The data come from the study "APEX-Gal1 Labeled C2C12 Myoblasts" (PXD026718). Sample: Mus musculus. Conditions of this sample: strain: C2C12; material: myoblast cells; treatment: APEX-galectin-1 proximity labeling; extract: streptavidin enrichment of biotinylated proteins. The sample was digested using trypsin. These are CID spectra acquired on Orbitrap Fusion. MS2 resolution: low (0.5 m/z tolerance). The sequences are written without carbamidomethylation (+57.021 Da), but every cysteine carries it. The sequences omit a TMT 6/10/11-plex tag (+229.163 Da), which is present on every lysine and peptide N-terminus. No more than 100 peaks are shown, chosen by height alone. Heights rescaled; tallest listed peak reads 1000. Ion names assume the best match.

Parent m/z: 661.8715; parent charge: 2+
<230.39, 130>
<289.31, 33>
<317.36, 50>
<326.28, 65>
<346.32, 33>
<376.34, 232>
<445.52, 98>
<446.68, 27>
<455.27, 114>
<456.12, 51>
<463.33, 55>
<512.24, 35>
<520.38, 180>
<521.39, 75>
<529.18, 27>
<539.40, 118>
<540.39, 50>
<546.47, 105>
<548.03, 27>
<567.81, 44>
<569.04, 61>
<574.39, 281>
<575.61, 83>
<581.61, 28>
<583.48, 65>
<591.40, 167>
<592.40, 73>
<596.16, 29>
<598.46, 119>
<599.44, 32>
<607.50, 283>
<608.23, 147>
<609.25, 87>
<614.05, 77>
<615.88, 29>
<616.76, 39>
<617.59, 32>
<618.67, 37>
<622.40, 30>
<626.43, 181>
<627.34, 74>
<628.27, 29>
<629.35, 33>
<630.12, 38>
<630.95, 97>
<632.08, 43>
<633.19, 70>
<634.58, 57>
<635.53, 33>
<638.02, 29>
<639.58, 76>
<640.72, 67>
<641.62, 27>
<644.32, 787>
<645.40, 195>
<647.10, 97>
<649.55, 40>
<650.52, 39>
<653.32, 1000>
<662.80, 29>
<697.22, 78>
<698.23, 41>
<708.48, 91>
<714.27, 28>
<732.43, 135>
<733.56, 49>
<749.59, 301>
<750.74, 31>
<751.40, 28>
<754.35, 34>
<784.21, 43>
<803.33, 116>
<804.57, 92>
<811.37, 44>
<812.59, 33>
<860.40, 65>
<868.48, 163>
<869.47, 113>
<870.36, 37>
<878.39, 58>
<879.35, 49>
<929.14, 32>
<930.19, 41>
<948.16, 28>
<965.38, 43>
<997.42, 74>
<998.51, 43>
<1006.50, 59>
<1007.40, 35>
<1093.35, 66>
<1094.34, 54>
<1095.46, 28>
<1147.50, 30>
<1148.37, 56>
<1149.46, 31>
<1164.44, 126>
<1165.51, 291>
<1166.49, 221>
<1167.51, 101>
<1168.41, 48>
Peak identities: 653.32 is prec-H2O++; 644.32 is b(4)-NH3; 749.59 is y(6); 574.39 is b(3); 376.34 is y(1); 520.38 is y(3); 591.40 is y(4); 732.43 is b(5); 803.33 is b(6); 546.47 is a(3); 521.39 is y(3) iso1; 592.40 is y(4) iso1; 1006.50 is y(8); 463.33 is y(2); 317.36 is b(1); 733.56 is b(5) iso1; 1007.40 is y(8) iso1; 289.31 is a(1); 750.74 is y(6) iso1
Interpretation: SQESAAGSK - 95%
PTMs: only the fixed ones; Precursor error: +3.1 ppm; Share of listed intensity explained: 40%; Backbone bonds with an ion: 6 of 8; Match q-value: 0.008; Protein: Pro-neuregulin-1, membrane-bound isoform (Nrg1, Q6DR98)